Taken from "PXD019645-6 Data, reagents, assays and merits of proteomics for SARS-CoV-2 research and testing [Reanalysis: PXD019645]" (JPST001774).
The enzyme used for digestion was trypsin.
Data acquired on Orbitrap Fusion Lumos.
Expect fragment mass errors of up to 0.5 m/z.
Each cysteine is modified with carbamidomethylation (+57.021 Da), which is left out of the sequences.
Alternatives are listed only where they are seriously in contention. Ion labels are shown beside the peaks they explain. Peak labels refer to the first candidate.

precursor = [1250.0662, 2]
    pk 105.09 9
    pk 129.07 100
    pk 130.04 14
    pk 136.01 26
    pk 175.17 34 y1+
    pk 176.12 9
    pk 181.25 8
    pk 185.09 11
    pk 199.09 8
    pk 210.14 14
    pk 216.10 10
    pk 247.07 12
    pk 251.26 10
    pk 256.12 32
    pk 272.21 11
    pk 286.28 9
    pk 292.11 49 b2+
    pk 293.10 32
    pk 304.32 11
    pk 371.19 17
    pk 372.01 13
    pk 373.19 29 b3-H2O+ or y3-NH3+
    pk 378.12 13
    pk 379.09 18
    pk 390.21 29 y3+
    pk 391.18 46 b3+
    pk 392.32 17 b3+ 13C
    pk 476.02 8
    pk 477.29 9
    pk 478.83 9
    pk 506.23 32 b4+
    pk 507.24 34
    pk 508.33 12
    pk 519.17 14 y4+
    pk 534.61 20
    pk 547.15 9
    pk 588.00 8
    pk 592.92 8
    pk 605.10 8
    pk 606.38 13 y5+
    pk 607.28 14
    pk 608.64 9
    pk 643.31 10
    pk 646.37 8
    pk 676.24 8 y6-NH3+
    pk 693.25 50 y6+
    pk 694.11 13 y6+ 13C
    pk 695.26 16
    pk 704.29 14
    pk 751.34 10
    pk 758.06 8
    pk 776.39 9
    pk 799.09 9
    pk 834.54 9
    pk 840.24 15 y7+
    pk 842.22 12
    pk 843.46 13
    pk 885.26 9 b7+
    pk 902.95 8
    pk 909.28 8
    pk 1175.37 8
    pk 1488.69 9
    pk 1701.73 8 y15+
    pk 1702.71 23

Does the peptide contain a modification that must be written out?
No reportable modification.

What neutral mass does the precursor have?
2498.118 Da = 2 × (m/z − 1.00728).

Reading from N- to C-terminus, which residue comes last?
It is arginine (R).

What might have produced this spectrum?
YKVDYESQSTDTQNFSSESKR - secure, 99%

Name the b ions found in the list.
b2, b3, b4 and b7.

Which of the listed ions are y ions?
y1, y3, y4, y5, y6, y7 and y15.

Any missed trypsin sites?
Missed cleavage count: 2; located after K2 and K20.

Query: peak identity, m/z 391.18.
The identity of the m/z 391.18 peak is b3+: the first 3 residues (YKV), charge 1+.